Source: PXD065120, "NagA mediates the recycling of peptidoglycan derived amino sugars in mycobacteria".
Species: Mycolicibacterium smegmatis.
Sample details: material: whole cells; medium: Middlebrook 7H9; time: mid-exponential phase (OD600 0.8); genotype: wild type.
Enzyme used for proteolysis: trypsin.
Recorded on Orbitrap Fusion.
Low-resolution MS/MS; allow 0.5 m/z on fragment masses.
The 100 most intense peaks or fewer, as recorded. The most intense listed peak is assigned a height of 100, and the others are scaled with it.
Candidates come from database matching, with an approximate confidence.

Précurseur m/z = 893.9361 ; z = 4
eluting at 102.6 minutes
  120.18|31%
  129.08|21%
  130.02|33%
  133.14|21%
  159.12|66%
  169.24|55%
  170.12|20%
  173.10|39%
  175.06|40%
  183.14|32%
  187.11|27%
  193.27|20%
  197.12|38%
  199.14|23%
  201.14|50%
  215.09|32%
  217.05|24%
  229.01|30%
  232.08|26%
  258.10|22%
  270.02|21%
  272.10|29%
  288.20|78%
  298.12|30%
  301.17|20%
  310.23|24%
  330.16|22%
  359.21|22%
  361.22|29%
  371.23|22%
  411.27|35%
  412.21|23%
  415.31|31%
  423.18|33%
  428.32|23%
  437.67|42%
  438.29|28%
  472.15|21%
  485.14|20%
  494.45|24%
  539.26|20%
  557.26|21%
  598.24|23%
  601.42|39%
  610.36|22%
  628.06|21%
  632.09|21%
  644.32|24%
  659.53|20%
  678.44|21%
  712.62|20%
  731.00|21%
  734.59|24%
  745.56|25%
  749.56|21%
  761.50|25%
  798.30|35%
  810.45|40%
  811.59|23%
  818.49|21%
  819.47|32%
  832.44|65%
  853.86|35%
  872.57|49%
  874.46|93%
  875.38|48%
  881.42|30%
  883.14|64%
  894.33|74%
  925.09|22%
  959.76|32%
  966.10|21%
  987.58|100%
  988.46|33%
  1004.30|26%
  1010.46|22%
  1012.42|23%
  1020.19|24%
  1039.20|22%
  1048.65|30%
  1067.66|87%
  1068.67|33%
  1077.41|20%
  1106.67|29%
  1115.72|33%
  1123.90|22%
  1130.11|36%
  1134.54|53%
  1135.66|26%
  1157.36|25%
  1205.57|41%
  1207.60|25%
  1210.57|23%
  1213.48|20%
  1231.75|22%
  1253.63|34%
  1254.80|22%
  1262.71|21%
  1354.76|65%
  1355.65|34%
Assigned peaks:
ion	m/z
y(1)	175.06
y(2)	288.20
y(5)	610.36
y(7)	810.45
y(8)	881.42
y(9)	1010.46
y(10)	1067.66
y(11)	1253.63
y(12)	1354.76
y(13) 2+	734.59
y(16) 2+	883.14
y(18) 2+	1012.42
b(2)	258.10
b(5)	644.32
b(6)	745.56
b(7)	874.46
b(7) 2+	437.67
b(8)	987.58
b(8) 2+	494.45
b(9)	1134.54
b(10)	1205.57
b(11)	1262.71
b(11) 2+	632.09
a(3)	301.17
b(18) 2+ or y(18)-NH3 2+	1004.30
y(19)-H2O 2+ or y(28) 3+	1039.20
immonium F	120.18
immonium W	159.12
y(7) isotope	811.59
b(7) isotope	875.38
b(8) isotope	988.46
y(10) isotope	1068.67
b(9) isotope	1135.66
y(11) isotope	1254.80
y(12) isotope	1355.65
Ranking:
1. TRAEWTEIFAGTDAC[+57.0215]VTPVLTWGEAAENAHLR 99%
Modifications: carbamidomethylation on C15 | Monoisotopic mass: 3571.7154 Da | Error: -0.0 ppm | Explained intensity: 43% | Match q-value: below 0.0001 | Protein match: Alpha-methylacyl-CoA racemase (far, I7G8P8) | Protein's organism: Mycolicibacterium smegmatis | Stretches of unproven order: T1-R2, A3-W5, T12-A14, C15-V16, T17-V19, A26-E27, N28-H30